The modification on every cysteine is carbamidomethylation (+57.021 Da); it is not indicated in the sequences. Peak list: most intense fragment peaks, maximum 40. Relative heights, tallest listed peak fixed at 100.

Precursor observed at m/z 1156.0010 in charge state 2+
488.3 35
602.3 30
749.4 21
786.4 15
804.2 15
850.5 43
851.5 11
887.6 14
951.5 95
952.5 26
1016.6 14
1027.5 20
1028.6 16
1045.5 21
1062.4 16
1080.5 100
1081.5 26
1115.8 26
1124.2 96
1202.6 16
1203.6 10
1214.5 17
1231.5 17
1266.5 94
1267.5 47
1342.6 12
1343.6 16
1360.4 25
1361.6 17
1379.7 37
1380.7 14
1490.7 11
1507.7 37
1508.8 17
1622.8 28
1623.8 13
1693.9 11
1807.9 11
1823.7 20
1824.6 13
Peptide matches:
1. GLGEM(+15.99)NADQLWETTM(+15.99)NPESR | 99%
Mods: oxidation on M5 and oxidation on M15
Molecular formula: C94H147N27O37S2
Monoisotopic mass: 2309.9893 Da
Explained intensity: 78%
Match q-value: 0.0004
Stretches of unproven order: G1-M5, P17-R20
Labelled peaks:
- 488.3: y4
- 602.3: y5
- 749.4: y6
- 786.4: b8-H2O
- 804.2: b8
- 850.5: y7
- 851.5: y7 M+1
- 951.5: y8
- 952.5: y8 M+1
- 1027.5: b10-H2O
- 1045.5: b10
- 1080.5: y9
- 1081.5: y9 M+1
- 1214.5: b11-NH3
- 1231.5: b11
- 1266.5: y10
- 1267.5: y10 M+1
- 1342.6: b12-H2O
- 1343.6: b12-NH3
- 1379.7: y11
- 1380.7: y11 M+1
- 1490.7: y12-NH3
- 1507.7: y12
- 1508.8: y12 M+1
- 1622.8: y13
- 1623.8: y13 M+1
- 1693.9: y14
- 1807.9: y15
- 1823.7: b16
- 1824.6: b16 M+1

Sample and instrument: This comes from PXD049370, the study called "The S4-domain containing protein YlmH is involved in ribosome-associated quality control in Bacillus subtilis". Sample origin: Bacillus subtilis subsp. subtilis str. 168. Sample details: strain: 168; material: cells; medium: LB; extract: anti-FLAG affinity pull-down, in-gel tryptic digest. The peptides result from digestion with trypsin. Run on Q Exactive Plus. Fragment tolerance: 0.5 m/z.